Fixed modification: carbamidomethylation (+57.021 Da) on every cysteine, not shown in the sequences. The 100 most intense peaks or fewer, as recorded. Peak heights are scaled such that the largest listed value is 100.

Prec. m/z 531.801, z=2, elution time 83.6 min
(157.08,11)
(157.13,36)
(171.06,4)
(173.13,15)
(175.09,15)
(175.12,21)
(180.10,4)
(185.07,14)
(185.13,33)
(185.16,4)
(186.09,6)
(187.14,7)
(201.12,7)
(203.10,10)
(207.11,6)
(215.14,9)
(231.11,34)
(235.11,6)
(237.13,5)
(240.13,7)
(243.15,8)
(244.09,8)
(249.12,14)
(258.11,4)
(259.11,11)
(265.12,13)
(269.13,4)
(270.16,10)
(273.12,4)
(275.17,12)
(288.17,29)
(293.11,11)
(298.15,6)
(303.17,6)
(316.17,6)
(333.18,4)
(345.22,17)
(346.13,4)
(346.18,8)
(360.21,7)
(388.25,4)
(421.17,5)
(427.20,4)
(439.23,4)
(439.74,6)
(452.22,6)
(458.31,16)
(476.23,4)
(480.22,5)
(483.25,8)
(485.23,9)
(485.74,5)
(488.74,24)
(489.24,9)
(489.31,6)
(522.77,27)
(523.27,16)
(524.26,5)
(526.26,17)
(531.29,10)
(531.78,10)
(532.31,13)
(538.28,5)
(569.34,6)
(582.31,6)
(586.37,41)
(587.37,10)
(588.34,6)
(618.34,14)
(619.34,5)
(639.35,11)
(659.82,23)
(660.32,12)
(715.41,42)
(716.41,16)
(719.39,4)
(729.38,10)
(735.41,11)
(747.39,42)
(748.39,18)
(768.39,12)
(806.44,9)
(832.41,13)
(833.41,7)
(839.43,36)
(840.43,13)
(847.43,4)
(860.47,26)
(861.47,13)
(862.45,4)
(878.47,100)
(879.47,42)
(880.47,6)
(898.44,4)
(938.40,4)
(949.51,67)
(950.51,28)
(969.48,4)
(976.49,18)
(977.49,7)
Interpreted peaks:
175.12: y1
345.22: y3
458.31: y4
586.37: y5
715.41: y6
878.47: y7
439.74: y7^2
949.51: y8
185.13: b2
569.34: y5-NH3
860.47: y7-H2O
157.13: a2
421.17: internal-YEQ
587.37: y5+i
716.41: y6+i
861.47: y7-H2O+i
879.47: y7+i
880.47: y7+2i
950.51: y8+i
Potential peptides:
#1 IAYEQLGIR 99%
Mods: none
Calculated monoisotopic mass: 1061.5869 Da
Share of listed intensity explained: 39%
Backbone bonds with an ion: 7 of 8
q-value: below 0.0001
Protein's organism: Aquifex aeolicus
Likely interfering peptide: EFGGEVHAEISYTR, charge 3, m/z 532.26; its peaks: y3 439.23, y4 526.26, y6 768.39, y7 839.43, y8 976.49

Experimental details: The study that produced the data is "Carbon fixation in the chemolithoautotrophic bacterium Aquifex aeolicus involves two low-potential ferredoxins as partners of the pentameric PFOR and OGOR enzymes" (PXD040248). The sample was obtained from Aquifex aeolicus. For digestion, trypsin was used. The instrument in this experiment was Q Exactive; ions were fragmented by HCD.